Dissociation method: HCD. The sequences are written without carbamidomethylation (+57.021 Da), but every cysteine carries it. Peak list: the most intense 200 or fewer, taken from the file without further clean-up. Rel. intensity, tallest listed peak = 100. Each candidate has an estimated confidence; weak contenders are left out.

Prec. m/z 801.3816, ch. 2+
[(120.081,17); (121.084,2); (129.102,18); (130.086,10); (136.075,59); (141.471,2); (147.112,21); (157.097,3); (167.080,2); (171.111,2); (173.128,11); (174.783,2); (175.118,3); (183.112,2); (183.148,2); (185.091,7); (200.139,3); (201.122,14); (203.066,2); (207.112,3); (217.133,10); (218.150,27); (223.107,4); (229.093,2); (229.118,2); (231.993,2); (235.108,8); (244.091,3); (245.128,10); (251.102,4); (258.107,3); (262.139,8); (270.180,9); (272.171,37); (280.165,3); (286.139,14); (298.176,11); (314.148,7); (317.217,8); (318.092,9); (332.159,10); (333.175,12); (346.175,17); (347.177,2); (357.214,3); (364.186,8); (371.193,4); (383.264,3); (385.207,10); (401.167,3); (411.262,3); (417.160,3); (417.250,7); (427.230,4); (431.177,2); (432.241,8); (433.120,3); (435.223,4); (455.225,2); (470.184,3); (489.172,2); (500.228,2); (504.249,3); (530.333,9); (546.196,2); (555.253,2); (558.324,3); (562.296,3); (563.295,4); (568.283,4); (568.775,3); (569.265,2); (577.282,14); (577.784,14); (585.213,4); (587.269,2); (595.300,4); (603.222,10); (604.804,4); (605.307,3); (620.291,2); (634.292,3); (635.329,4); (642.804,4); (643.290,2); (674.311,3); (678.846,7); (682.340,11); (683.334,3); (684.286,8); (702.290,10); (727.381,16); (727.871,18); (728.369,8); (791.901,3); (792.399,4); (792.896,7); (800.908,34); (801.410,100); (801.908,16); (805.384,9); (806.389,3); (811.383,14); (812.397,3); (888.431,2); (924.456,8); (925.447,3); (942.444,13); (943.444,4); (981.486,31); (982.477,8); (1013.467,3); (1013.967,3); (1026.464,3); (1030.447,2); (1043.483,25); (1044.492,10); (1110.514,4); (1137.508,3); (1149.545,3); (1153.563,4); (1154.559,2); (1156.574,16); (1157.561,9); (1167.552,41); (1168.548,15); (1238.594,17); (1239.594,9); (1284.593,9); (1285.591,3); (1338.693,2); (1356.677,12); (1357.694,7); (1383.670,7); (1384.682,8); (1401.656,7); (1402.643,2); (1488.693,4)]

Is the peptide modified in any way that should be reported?
No, there is none to report.

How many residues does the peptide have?
Number of residues: 15.

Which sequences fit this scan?
ISYAGEGLESYVADK
Conf.: 0.90

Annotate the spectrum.
129.102  y1-H2O+
130.086  y1-NH3+
136.075  imm(Y)
147.112  y1+
173.128  a2+
183.112  b2-H2O+
201.122  b2+
244.091  GEG internal
258.107  AGE internal
262.139  y2+
286.139  VAD internal
333.175  y3+
346.175  b3-H2O+
347.177  b3-H2O+ iso1
364.186  b3+
432.241  y4+
435.223  b4+
595.300  y5+
682.340  y6+
811.383  y7+
924.456  y8+
981.486  y9+
1110.514  y10+
1149.545  y11-H2O+
1167.552  y11+
1168.548  y11+ iso1
1238.594  y12+
1239.594  y12+ iso1
1401.656  y13+
1488.693  y14+

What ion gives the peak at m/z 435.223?
The identity of the m/z 435.223 peak is b4+: the first 4 residues (ISYA), charge 1+.